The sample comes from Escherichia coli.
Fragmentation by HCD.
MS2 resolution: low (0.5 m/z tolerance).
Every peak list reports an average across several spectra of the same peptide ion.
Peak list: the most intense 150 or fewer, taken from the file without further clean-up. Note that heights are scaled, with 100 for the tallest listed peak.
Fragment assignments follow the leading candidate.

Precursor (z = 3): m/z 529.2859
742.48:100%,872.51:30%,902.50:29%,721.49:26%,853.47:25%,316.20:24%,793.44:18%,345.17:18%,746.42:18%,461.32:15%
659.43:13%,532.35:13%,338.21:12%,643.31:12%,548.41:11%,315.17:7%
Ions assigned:
| m/z | ion |
|---|---|
| 659.43 | y(5) |
| 902.50 | y(8) +GEG |
| 853.47 | b(8)-NH3 |
First choice: LLSEQLGEGEIELR
Reliability: tentative
Alternatives: none